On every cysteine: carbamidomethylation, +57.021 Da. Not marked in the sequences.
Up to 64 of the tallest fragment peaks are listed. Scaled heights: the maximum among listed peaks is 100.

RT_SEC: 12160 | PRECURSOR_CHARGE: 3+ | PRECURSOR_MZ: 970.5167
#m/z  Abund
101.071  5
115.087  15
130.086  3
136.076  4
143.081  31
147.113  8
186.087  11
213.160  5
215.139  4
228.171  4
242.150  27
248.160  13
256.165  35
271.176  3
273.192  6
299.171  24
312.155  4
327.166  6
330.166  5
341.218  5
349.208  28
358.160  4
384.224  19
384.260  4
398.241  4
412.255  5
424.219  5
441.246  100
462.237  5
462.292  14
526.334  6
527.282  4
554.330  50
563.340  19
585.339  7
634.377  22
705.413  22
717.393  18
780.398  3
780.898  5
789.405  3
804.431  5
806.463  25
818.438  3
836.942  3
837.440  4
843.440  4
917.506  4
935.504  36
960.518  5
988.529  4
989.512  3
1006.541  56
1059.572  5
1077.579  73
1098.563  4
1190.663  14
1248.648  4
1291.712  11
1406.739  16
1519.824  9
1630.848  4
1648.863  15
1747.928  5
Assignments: 441.246 b4, 1077.579 y11, 1006.541 y10, 554.330 b5, 935.504 y9, 256.165 b2, 143.081 b1, 349.208 y3, 242.150 int IQ, 806.463 y8, 299.171 int IQG, 634.377 y6, 705.413 y7, 563.340 y5, 384.224 b3, 717.393 b6, 1406.739 y14, 115.087 a1, 1648.863 y16, 1190.663 y12, 462.292 y4, 248.160 y2, 186.087 int QG, 1291.712 y13, 1519.824 y15, 147.113 y1, 526.334 a5, 804.431 b7, 101.071 imm Q, 1059.572 y11-H2O, 462.237 int QGLY, 330.166 int TVE, 412.255 int IQGL, 424.219 b4-NH3, 960.518 b9, 1747.928 y17, 136.076 imm Y, 312.155 int TVE-H2O, 843.440 b8-H2O, 1630.848 y16-H2O, 988.529 y10-H2O, 228.171 a2, 215.139 int TL, 358.160 int ELD, 130.086 y1-NH3, 989.512 y10-NH3
Candidate sequences: {"(+43.01)-VIQGLYSGVTTVELDTLAAETAATLTTK": "99%"}
Formula: C127H213N31O46
Error: +0.1 ppm
Intensity explained: 91%
Bonds covered: 25 of 27
From protein: Ribonucleoside-diphosphate reductase large subunit (RRM1, P23921)
Residues: 43-70
Taxon: Homo sapiens

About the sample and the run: Sample: Homo sapiens. Sample conditions: material: cells; strain: 143B.TK- and its rho0 derivative (mixed); method: SILAC labelling, Q Exactive; silac mix: rho0 cells versus parental 143B.TK- cells. The protease used was trypsin. Fragmentation method: HCD.